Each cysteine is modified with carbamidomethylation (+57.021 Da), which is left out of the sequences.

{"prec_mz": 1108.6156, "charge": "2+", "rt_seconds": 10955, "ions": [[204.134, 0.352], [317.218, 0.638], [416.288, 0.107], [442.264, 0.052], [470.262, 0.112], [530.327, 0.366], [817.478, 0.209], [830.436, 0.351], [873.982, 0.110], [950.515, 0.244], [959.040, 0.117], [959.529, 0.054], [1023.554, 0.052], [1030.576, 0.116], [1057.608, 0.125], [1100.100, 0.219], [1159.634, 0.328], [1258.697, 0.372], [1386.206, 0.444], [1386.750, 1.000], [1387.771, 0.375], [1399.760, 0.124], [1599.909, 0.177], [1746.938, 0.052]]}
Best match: AVEGLFNVKVENVSTVNVLGK
Confidence: secure, 99%
Close rivals: n/a
PTMs: none
Elemental formula: C99H166N26O31
Calculated monoisotopic mass: 2215.2212 Da
Matched intensity: 68%
Protein match: Large ribosomal subunit protein uL23 (rplW, Q88QN3)
Species: Pseudomonas putida
Measured neutral mass: 2215.217 Da
Residues the ladder does not order: A1-V2, G4-L5, N7-V8, N12-V13, S14-V16, G20-K21
Assignments: y3 = 317.22, y12 = 1258.70, y5 = 530.33, y2 = 204.13, b8 = 830.44, y11 = 1159.63, b18++ = 950.52, precursor-NH3++ = 1100.10, y8 = 817.48, y15 = 1599.91, b10 = 1057.61, b13 = 1399.76, y18++ = 959.04, y10 = 1030.58, b5 = 470.26, y16++ = 873.98, y4 = 416.29, a5 = 442.26, y19++ = 1023.55

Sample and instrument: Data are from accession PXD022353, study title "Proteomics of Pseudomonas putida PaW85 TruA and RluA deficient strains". Sampled organism(s): Pseudomonas putida KT2440. Sample details: strain: PaW85 (KT2440 isogenic); material: whole cells; genotype: truA deletion; medium: M9 glucose + casamino acids; time: mid-log phase. Proteolysis: trypsin. Note that the instrument was LTQ Orbitrap XL.